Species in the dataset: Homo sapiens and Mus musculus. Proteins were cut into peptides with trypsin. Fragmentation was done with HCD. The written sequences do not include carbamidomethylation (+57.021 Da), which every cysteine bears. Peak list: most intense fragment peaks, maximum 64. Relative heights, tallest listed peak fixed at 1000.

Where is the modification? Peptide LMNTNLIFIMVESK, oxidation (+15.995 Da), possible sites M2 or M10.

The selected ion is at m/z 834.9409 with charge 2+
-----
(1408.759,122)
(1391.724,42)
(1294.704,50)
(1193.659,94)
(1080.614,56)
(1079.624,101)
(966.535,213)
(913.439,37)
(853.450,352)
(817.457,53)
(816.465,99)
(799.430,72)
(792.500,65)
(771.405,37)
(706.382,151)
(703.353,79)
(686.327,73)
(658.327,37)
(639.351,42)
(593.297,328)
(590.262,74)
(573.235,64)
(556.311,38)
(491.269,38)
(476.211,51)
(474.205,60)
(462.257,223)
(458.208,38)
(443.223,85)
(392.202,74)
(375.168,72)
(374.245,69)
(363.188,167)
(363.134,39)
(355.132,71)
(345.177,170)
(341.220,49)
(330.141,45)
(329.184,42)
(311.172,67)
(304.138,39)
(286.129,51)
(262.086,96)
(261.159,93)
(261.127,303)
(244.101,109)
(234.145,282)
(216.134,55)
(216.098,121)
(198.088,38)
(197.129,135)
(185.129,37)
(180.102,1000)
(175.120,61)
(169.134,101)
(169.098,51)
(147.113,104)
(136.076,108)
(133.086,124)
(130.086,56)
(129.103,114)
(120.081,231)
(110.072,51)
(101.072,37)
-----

The modification is assigned to M2: LM[+15.9949]NTNLIFIMVESK. On the basis of b2 at 261.127, y5 at 593.297 and y7 at 853.450, the site that fits is M2, not M10.

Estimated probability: 99%
Peak annotations: 147.11 -> y1, 234.15 -> y2, 363.19 -> y3, 462.26 -> y4, 593.30 -> y5, 706.38 -> y6, 853.45 -> y7, 966.54 -> y8, 1079.62 -> y9, 1193.66 -> y10, 1294.70 -> y11, 1408.76 -> y12, 261.13 -> b2, 375.17 -> b3, 590.26 -> b5, 129.10 -> y1-H2O, 130.09 -> y1-NH3, 216.13 -> y2-H2O, 345.18 -> y3-H2O, 639.35 -> y11-NH3 2+, 1391.72 -> y12-NH3, 197.13 -> b2-CH4SO, 311.17 -> b3-CH4SO, 458.21 -> b4-H2O, 573.24 -> b5-NH3, 198.09 -> internal NT-H2O, 216.10 -> internal NT, 261.16 -> internal IF, 262.09 -> internal M[+15.9949]N, 329.18 -> internal TNL, 330.14 -> internal NTN, 341.22 -> internal NLI, 363.13 -> internal M[+15.9949]NT, 374.25 -> internal LIF, 392.20 -> internal FIM, 443.22 -> internal NTNL, 491.27 -> internal FIMV, 120.08 -> immonium F